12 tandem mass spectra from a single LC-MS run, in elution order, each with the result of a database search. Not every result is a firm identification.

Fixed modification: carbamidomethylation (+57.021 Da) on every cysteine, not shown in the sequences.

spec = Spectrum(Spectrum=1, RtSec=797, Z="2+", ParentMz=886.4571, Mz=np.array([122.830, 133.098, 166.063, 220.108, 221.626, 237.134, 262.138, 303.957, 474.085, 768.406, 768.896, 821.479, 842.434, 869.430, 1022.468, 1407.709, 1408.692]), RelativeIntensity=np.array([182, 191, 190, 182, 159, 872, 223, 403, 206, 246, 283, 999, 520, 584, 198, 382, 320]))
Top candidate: VHKGSIKETHYMVDK (90%)
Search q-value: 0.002
Explained peaks: b2 237.134, y2 262.138, y13++ 768.406, y8 1022.468, y12 1407.709

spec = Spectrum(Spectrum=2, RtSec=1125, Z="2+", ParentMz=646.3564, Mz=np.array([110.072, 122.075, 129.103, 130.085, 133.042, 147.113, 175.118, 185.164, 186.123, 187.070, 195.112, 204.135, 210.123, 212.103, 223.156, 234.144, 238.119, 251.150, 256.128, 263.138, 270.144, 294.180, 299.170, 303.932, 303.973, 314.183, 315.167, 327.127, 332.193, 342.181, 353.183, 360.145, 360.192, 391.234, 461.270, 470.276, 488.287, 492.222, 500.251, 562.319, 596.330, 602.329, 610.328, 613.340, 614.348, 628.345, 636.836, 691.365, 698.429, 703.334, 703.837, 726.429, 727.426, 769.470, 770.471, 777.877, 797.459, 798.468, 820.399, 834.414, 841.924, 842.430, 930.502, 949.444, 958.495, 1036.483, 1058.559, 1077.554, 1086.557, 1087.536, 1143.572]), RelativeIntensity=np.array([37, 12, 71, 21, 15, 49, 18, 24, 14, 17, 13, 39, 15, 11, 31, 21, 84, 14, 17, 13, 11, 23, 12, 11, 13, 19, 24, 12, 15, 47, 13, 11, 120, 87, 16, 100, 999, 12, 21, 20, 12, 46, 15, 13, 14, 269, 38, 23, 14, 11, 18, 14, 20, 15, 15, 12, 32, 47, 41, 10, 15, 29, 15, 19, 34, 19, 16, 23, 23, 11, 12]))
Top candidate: no peptide assigned

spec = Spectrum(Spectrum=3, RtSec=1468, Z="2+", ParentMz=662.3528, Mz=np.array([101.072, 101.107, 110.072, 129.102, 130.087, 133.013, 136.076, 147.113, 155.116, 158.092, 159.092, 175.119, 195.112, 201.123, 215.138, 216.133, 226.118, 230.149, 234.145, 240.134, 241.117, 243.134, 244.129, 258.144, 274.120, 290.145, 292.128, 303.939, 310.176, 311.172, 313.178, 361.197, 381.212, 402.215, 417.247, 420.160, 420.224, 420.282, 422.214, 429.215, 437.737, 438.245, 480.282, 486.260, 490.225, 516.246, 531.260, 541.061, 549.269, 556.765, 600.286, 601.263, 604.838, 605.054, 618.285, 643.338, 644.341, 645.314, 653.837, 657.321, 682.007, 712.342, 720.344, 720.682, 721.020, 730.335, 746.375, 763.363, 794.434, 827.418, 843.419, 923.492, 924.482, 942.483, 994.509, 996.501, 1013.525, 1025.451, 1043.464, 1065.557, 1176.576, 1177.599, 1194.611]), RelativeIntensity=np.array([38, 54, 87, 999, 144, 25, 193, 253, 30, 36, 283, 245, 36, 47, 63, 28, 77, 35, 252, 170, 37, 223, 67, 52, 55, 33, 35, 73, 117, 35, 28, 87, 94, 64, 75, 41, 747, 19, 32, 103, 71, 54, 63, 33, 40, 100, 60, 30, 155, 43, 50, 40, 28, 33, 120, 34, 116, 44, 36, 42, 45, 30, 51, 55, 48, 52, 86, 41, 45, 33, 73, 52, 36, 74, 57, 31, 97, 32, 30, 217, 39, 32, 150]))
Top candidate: no confident match

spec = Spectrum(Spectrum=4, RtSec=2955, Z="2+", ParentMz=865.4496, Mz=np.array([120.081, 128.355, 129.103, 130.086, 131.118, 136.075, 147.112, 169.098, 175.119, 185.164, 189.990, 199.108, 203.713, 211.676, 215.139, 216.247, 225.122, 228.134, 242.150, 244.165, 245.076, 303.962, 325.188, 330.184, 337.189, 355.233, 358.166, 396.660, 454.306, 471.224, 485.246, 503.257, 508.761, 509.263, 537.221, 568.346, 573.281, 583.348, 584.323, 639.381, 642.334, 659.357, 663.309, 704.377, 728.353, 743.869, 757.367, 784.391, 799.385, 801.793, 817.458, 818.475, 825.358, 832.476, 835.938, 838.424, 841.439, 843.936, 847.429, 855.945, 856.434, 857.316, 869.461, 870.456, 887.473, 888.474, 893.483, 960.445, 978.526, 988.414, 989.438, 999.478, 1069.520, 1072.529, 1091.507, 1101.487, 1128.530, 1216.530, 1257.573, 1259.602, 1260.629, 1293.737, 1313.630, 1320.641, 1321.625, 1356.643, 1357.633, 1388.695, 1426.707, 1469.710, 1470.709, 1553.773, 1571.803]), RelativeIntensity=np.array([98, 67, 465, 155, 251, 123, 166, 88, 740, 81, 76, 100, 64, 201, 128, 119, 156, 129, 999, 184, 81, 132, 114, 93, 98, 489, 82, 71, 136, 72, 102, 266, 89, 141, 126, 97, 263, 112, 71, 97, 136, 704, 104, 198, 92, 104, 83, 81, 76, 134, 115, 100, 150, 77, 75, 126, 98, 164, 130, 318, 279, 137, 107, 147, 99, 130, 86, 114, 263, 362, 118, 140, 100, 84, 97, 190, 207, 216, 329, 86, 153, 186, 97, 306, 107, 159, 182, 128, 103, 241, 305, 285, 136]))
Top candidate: unassigned
Part of the spectrum fits: IQLVEEELDRAQER (2+), giving y1 175.119, b2 242.150, b3 355.233, y4 503.257, b5 583.348, y5 659.357, y7 887.473, b13 1553.773

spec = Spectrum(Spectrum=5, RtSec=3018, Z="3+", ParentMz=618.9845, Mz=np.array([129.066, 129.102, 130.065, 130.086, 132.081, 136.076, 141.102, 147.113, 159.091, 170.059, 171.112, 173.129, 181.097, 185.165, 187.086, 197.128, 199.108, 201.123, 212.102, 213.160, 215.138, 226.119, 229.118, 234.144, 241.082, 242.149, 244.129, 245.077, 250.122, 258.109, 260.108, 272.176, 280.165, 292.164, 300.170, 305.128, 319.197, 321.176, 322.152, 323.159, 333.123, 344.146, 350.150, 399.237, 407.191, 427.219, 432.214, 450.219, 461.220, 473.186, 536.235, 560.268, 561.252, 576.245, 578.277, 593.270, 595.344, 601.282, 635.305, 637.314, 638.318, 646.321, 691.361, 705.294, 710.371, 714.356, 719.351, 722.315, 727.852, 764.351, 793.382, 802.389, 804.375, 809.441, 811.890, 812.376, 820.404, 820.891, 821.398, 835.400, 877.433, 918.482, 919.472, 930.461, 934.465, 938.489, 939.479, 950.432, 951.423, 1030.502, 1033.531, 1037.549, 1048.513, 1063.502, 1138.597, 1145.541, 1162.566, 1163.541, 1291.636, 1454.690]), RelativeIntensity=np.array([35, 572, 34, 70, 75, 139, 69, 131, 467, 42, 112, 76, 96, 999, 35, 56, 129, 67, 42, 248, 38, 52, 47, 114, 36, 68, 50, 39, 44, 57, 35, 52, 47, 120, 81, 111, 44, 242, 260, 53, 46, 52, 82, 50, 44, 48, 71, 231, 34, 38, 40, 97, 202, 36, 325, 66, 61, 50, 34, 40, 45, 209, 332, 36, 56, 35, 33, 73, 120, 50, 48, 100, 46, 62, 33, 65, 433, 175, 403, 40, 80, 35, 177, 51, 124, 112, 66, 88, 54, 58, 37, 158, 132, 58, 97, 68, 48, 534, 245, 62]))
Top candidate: not identified
Part of the spectrum fits: VLWYKDEVEIQESSK (3+), giving y1 147.113, b2 213.160, y2 234.144, y3 321.176, b3 399.237, y4 450.219, y5 578.277, y6 691.361, y7 820.404, y8 919.472, b7 934.465, b8 1033.531, y9 1048.513, y10 1163.541, y11 1291.636

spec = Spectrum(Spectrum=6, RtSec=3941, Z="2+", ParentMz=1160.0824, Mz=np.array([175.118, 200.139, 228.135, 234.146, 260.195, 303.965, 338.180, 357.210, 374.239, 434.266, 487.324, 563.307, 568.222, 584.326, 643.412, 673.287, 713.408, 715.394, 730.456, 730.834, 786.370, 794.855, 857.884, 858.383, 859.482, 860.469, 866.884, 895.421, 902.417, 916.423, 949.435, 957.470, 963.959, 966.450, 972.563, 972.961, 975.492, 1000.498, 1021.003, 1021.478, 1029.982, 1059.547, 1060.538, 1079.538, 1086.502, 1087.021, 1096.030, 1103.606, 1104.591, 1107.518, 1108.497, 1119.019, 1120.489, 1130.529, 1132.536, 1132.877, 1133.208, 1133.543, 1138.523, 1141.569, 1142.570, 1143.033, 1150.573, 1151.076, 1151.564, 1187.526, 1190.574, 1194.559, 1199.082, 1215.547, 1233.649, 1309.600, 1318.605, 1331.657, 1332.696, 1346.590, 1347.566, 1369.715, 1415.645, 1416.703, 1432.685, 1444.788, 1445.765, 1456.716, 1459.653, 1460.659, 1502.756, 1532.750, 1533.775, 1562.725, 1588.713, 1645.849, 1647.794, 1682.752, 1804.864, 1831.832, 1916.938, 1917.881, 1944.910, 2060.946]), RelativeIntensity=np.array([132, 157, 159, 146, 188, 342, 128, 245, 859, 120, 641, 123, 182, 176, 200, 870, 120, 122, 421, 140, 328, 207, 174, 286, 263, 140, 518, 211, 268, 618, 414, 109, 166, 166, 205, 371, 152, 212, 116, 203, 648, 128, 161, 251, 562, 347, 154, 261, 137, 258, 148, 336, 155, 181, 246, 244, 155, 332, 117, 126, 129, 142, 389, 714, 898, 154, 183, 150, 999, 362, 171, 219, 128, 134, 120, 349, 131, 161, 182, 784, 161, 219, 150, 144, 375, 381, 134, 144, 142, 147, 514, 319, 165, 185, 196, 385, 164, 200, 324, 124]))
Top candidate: no confident match
Part of the spectrum fits: TREGNDLYHEMIESGVINLK (2+), giving y2 260.195, y3 374.239, y4 487.324, y6 643.412, b6 673.287, b7 786.370, b8 949.435, b9 1086.502, y10 1103.606, b10 1215.547, y12 1369.715, b13 1588.713, b16 1831.832, b17 1944.910

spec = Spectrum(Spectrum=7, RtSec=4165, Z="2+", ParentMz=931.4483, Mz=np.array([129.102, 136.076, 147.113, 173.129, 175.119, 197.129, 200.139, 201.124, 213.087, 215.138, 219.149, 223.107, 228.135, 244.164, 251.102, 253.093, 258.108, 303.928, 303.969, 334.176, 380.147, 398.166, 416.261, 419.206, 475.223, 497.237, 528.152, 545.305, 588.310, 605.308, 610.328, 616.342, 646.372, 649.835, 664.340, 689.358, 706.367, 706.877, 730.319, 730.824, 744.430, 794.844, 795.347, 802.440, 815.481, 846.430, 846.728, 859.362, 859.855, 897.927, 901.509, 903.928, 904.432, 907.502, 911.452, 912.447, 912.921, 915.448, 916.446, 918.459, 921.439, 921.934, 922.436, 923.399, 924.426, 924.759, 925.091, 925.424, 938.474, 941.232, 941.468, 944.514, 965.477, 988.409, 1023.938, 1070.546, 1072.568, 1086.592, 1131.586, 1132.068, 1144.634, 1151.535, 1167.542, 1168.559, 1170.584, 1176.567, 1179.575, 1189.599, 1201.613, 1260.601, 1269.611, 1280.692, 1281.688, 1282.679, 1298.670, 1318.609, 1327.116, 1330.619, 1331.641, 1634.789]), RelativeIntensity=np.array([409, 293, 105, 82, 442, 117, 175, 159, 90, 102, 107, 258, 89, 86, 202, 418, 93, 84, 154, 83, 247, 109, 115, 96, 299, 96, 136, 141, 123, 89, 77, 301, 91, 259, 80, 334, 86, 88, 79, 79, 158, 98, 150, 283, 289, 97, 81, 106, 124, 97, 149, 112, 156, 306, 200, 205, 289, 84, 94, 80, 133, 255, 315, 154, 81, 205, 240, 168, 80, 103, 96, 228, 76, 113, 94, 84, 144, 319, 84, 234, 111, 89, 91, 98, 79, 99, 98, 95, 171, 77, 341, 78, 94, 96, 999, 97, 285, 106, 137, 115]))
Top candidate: no peptide assigned
Part of the spectrum fits: HDCDLLREQYEEEQEAKAELQR (3+), giving y1 175.119, b2 253.093, y3 416.261, b4 528.152, y4 545.305, y5 616.342, y8 944.514, y9 1072.568, y10 1201.613

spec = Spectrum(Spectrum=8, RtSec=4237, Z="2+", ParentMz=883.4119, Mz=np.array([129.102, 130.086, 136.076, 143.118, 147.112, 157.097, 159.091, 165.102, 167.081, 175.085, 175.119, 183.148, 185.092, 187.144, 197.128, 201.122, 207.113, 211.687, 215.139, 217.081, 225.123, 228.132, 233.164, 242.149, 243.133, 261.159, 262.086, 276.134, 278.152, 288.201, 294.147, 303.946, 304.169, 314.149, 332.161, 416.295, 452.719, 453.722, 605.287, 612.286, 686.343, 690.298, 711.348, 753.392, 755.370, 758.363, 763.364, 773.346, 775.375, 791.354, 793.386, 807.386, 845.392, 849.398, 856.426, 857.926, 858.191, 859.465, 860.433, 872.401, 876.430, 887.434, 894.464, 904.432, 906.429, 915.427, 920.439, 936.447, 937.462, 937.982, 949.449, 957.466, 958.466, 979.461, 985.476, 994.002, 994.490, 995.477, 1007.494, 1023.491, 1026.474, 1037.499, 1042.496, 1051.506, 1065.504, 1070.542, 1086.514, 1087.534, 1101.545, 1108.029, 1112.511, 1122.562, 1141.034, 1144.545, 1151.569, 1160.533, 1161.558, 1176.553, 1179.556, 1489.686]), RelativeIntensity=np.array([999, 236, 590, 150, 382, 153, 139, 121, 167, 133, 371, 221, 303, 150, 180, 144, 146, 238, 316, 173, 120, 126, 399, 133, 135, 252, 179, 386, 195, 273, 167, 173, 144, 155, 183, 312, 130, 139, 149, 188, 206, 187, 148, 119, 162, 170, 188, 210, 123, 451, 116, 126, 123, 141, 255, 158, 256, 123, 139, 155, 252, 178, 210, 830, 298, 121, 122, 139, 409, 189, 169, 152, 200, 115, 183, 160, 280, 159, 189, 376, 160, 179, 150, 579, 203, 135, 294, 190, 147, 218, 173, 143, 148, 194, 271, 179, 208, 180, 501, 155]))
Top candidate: unidentified

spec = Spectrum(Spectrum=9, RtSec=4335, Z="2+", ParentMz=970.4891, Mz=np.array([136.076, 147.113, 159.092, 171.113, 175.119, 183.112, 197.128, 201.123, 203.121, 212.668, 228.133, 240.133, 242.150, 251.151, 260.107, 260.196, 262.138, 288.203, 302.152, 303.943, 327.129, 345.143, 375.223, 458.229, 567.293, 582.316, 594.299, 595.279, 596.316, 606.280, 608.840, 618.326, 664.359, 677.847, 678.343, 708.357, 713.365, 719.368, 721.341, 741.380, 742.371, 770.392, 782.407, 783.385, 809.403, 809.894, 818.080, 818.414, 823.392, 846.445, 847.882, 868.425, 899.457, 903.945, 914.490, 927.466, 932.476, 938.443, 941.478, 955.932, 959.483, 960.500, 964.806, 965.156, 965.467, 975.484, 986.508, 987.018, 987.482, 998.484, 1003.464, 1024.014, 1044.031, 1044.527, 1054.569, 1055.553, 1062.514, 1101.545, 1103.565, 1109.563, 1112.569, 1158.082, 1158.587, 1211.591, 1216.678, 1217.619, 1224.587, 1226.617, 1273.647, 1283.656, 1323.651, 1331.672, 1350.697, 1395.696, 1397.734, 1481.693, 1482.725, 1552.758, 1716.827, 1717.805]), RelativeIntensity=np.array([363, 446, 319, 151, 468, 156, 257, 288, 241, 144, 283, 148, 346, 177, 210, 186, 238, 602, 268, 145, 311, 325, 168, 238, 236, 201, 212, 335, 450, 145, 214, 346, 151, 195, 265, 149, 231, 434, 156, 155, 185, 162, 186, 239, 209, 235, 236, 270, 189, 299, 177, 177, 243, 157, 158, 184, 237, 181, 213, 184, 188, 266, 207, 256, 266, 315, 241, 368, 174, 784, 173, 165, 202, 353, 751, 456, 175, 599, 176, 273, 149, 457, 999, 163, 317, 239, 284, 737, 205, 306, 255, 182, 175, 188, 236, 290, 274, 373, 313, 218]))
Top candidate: no confident match

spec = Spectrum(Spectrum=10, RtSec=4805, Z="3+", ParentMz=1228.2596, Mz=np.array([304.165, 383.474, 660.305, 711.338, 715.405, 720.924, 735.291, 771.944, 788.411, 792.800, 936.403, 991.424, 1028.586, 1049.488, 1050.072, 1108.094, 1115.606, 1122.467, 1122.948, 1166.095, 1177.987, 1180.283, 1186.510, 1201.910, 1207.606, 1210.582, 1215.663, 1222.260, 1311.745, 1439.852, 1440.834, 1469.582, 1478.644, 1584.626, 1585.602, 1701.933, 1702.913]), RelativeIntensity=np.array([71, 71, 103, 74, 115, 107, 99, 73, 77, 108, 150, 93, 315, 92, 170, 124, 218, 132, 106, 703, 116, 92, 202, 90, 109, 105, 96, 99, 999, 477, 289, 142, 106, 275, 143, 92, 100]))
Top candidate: unidentified

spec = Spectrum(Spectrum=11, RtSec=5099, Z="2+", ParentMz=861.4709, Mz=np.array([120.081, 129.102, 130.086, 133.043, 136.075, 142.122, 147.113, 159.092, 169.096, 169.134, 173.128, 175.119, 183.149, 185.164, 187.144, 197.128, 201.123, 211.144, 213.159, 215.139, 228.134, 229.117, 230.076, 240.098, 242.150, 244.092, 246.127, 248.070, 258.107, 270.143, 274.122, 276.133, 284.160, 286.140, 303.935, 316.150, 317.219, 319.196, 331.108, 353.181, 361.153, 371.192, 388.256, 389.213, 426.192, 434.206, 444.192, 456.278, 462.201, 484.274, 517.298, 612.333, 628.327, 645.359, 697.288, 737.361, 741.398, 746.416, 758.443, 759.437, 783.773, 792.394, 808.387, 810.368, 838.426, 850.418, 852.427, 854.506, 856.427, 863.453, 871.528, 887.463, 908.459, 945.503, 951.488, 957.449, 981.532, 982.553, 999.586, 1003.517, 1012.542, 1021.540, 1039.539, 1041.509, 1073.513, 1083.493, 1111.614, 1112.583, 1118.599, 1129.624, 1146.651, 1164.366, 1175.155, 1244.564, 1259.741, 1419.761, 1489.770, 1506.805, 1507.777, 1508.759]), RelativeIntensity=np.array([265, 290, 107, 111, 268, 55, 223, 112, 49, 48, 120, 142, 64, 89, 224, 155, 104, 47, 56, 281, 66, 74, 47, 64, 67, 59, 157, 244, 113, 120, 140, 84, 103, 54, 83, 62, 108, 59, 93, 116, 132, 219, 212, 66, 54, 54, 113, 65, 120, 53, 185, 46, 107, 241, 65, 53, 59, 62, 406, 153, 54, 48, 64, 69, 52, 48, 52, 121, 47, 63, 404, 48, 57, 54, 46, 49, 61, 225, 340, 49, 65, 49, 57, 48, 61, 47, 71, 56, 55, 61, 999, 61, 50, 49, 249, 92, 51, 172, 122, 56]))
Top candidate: ITSCIFQLLQEAGIK via the M+1 peak (90%)
Explained peaks: immonium F 120.081, y1-H2O 129.102, y1-NH3 130.086, immonium C(cam) 133.043, y1 147.113, a2 187.144, b2-H2O 197.128, b2 215.139, internal QE-H2O 240.098, internal QL 242.150, internal CI-CO 246.127, internal SC 248.070, internal QE 258.107, internal CI 274.122, internal FQ 276.133, b3-H2O 284.160, y3 317.219, internal LQE-H2O 353.181, internal SCI 361.153, internal LQE 371.192, y4 388.256, a4 434.206, b4-H2O 444.192, b4 462.201, internal LLQE 484.274, y5 517.298, y6-NH3 628.327, y6 645.359, y7 758.443, b7 850.418, y8-NH3 854.506, y8 871.528, y9-NH3 982.553, y9 999.586, y10-NH3 1129.624, y10 1146.651, y11 1259.741, y12 1419.761, y13-NH3 1489.770, y13 1506.805

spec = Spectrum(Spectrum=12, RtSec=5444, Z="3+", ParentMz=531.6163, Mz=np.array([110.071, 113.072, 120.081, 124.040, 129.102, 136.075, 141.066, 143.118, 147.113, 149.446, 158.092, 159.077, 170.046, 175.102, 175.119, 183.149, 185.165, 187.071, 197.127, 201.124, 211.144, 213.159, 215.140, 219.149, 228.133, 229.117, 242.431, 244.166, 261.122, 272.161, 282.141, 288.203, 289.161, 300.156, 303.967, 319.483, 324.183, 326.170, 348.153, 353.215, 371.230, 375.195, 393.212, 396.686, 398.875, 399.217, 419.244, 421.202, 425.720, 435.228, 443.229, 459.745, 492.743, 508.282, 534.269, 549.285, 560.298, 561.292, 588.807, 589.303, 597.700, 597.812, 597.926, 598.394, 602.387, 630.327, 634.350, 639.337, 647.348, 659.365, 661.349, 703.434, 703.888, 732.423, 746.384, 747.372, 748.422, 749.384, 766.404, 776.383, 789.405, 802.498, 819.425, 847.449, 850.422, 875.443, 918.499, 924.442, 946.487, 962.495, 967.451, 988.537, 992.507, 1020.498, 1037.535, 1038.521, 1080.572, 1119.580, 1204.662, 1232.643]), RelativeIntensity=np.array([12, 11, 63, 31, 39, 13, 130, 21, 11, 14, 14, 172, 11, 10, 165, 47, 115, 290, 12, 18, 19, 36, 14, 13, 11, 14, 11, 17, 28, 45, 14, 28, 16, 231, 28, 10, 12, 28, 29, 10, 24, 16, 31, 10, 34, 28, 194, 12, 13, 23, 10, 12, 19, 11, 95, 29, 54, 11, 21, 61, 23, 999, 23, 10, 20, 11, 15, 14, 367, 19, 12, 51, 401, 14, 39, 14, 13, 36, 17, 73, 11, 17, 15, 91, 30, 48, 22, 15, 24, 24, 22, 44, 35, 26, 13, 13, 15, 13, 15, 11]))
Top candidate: no peptide assigned

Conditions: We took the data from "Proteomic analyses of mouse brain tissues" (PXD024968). Sample organism: Mus musculus. The protease here was trypsin. Fragmentation was carried out by HCD, with Q Exactive HF as the instrument.